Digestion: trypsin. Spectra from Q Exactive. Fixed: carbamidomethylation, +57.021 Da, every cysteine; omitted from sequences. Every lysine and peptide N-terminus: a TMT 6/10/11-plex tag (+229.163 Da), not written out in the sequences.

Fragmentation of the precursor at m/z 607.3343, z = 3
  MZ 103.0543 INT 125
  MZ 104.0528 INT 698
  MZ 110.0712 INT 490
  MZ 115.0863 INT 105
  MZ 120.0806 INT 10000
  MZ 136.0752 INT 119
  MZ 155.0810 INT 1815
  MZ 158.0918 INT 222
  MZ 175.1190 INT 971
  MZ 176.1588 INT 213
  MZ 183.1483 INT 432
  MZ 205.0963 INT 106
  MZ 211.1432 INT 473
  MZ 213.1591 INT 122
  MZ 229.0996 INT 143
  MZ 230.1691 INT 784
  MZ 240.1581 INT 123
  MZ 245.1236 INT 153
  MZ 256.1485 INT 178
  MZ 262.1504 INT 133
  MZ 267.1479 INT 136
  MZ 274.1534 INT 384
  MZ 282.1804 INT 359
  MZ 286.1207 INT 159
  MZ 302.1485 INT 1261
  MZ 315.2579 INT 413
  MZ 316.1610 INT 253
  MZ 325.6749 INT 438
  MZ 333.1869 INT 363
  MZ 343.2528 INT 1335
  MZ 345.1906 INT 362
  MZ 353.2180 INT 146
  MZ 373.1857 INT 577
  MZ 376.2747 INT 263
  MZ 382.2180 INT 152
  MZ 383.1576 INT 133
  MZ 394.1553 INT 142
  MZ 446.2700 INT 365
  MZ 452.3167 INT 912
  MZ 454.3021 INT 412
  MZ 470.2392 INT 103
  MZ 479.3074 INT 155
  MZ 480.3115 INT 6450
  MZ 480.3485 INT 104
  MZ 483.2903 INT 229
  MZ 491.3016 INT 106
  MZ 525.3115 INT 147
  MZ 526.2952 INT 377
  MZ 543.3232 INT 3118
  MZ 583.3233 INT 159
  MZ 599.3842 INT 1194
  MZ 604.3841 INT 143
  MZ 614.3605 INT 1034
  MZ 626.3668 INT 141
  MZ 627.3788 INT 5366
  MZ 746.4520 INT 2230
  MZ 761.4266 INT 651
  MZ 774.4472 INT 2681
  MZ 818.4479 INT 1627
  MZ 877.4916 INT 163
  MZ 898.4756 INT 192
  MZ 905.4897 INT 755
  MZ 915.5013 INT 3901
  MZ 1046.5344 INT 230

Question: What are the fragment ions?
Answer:
  175.1190 y1
  262.1504 y2
  333.1869 y3
  446.2700 y4
  543.3232 y5
  614.3605 y6
  761.4266 y7
  818.4479 y8
  915.5013 y9
  1046.5344 y10
  343.2528 b1
  480.3115 b2
  627.3788 b3
  774.4472 b4
  905.4897 b5
  158.0918 y1-NH3
  245.1236 y2-NH3
  316.1610 y3-NH3
  525.3115 y5-H2O
  526.2952 y5-NH3
  898.4756 y9-NH3
  315.2579 a1
  452.3167 a2
  599.3842 a3
  746.4520 a4
  877.4916 a5
  155.0810 internal PG
  183.1483 internal PL-CO
  205.0963 internal GF
  211.1432 internal PL
  229.0996 internal MP
  282.1804 internal APL
  286.1207 internal MPG
  302.1485 internal PGF
  353.2180 internal APLA
  373.1857 internal PGFA
  470.2392 internal PGFAP
  583.3233 internal PGFAPL
  104.0528 imm(M)
  110.0712 imm(H)
  120.0806 imm(F)
  230.1691 intact tag

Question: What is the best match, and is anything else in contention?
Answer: LHFFMPGFAPLASR
Confidence: 0.99
Not ruled out: none in contention

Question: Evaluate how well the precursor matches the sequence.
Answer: The computed m/z is 607.3342; the error is therefore +0.2 ppm.

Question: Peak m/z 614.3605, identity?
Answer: Identity of m/z 614.3605: y6 - the last 6 residues (APLASR), charge 1+.

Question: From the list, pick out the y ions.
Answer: y1, y2, y3, y4, y5, y6, y7, y8, y9 and y10.